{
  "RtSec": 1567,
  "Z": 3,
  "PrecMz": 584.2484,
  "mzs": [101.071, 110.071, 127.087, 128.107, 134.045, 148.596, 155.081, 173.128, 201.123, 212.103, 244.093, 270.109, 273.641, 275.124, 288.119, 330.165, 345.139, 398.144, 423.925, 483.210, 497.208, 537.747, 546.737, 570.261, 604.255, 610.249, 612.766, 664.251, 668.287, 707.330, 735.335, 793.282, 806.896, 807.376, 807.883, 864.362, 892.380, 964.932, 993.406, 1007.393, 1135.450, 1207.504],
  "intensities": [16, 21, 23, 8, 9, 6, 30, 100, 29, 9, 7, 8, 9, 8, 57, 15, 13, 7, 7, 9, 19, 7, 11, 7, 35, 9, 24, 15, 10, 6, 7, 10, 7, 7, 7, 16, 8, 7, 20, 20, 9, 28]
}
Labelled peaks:
ion	m/z
immonium Q	101.071
immonium H	110.071
int(GP-CO)	127.087
y1	134.045
int(GP)	155.081
a2	173.128
b2	201.123
int(GPG)	212.103
int(DQ)	244.093
y3-H2O	270.109
int(HH)	275.124
y3	288.119
b3	330.165
y4	345.139
b8++	497.208
b9++	546.737
b10++	604.255
b11++	668.287
b7	864.362
b8	993.406
y11-H2O	1135.450
b10	1207.504
Match: TVEMHHEEVDQAGPGD (99%)
Modifications: none
Molecular formula: C71H107N21O29S
Matched intensity: 72%
Backbone bonds with an ion: 10 of 15
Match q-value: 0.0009
Neutral mass: 1749.723 Da
Termini: one end was not made by the enzyme
Stretches of unproven order: T1-V2, M4-E7, P14-G15

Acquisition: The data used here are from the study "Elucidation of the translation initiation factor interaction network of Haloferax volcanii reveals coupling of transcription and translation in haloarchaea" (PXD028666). This one is from Haloferax volcanii. Conditions of this sample: material: cytoplasmic extract, nickel affinity eluate; extract: His6-tag co-affinity isolation, tryptic digest. Cleavage enzyme: trypsin. Peptides were fragmented with HCD and the spectra were recorded on LTQ Orbitrap Velos.